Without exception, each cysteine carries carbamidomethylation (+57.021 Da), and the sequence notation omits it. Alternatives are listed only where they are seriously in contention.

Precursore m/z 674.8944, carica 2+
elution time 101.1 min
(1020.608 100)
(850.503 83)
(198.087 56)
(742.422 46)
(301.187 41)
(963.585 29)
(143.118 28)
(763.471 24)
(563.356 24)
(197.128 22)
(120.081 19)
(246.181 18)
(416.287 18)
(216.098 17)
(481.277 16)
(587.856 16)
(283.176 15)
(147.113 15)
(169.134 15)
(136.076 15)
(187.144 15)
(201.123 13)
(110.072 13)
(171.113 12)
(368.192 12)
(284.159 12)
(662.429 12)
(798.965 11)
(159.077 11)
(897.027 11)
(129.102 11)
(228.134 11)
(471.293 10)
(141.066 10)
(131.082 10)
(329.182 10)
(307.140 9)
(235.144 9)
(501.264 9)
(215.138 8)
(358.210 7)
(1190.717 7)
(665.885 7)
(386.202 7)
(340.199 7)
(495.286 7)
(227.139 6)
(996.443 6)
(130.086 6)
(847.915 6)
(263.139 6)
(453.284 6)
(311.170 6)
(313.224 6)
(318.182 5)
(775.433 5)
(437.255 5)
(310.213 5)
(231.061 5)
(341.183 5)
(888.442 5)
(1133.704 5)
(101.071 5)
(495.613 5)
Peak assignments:
120.081  F immonium
129.102  y1-H2O
130.086  y1-NH3
131.082  a2
141.066  b2-H2O
143.118  internal GL-CO
147.113  y1
159.077  b2
171.113  internal GL
198.087  b3-H2O
201.123  internal LS
216.098  b3
228.134  internal GLG
246.181  y2
301.187  a4
311.170  b4-H2O
318.182  internal FGI
329.182  b4
358.210  a5
368.192  b5-H2O
386.202  b5
416.287  y4
481.277  b6-H2O
563.356  y5
662.429  y6
665.885  p-H2O++
763.471  y7
850.503  y8
963.585  y9
1020.608  y10
1190.717  y12
Interpretation: GTGLGLSTVFGIVK, secure, 99%
PTMs: none | Elemental formula: C62H105N15O18 | Monoisotopic mass: 1347.7762 Da | Error: -1.4 ppm | Backbone bonds with an ion: 11 of 13 | Neutral mass: 1347.774 Da

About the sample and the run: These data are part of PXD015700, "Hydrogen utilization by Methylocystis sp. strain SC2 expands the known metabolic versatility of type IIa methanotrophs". Organism: Methylocystis hydrogenophila. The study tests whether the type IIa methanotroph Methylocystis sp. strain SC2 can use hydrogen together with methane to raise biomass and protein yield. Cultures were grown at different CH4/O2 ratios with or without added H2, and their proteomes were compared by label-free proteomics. The sample: strain: SC2; material: cells. Digestion of the proteins employed trypsin. The instrument used was Q Exactive.